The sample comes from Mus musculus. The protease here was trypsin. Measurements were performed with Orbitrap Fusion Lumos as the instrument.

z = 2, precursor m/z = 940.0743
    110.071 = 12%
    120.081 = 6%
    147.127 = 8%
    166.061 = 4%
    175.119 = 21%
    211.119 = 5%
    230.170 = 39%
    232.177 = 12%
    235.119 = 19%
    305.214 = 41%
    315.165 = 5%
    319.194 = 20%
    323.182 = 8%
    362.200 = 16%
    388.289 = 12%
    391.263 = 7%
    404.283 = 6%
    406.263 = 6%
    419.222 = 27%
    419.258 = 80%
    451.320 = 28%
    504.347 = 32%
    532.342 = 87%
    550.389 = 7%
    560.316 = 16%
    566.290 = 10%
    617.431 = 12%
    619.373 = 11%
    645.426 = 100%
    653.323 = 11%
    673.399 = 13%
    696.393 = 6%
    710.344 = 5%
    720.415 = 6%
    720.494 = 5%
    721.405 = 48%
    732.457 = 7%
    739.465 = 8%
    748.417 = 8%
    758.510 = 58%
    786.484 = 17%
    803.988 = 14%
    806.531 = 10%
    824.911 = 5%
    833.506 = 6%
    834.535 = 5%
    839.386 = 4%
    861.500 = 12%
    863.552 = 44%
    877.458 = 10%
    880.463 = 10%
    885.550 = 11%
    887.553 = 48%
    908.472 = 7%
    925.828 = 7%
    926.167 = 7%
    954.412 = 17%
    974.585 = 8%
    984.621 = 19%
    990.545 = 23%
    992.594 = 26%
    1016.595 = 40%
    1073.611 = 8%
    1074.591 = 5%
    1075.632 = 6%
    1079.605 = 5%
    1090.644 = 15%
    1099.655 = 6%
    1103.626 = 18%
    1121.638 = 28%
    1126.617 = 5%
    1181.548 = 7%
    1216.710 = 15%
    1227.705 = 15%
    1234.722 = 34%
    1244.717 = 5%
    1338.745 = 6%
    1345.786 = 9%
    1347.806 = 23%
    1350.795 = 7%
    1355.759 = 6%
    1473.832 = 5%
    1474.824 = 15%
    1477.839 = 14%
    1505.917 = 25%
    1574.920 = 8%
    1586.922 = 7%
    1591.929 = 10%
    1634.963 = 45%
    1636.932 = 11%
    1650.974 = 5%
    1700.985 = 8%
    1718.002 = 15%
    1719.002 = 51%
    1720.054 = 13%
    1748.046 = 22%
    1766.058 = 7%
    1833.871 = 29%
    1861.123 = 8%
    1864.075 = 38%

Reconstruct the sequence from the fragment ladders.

Given a precursor m/z of 940.0743 and a charge of 2+, the neutral mass equals 1878.134 Da.

Starting from water plus a proton (19.018), the y series reads from the C-terminus:
y 806.531: +787.513 = residues left unassigned
y 863.552: +57.021 = G
y 992.594: +129.042 = E
y 1121.638: +129.044 = E
y 1234.722: +113.084 = L/I
y 1347.806: +113.084 = L/I
Step from the last y ion to MH+: 531.34 = possibly A + R, or L/I + N, or Q + V, after taking off the terminal +304.21

We read the b series from the N-terminus, starting from a proton (1.007):
b1 419.258: +418.251 = N with the terminal +304.21
b2 532.342: +113.084 = L/I
b3 645.426: +113.084 = L/I
b4 758.510: +113.084 = L/I
b5 887.553: +129.043 = E
b6 1016.595: +129.042 = E
b7 1073.611: +57.016 = G
b8 1505.917: +432.306 = K(+304.21)
b9 1634.963: +129.046 = E
b10 1748.046: +113.083 = L/I
Taking water and the last b ion from MH+ leaves 113.08 = L/I

We match the spectrum to (tmtpro)-NIILEEGK(tmtpro)EIL, calculated mass 1878.132 Da. The masses do not tell L from I, so that choice is not read from the ladders.

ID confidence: firm
Labelled peaks:
- y4, 806.531
- y5, 863.552
- y6, 992.594
- y7, 1121.638
- y8, 1234.722
- y9, 1347.806
- b1, 419.258
- b2, 532.342
- b3, 645.426
- b4, 758.510
- b5, 887.553
- b6, 1016.595
- b7, 1073.611
- b8, 1505.917
- b9, 1634.963
- b10, 1748.046
- y6-H2O, 974.585
- y7-H2O, 1103.626
- y8-H2O, 1216.710
- a1, 391.263
- a2, 504.347
- a3, 617.431
- a10, 1720.054
- int EGK(tmtpro), 619.373
- int GK(tmtpro)EI, 732.457
- int EEGK(tmtpro), 748.417
- intact tag, 305.214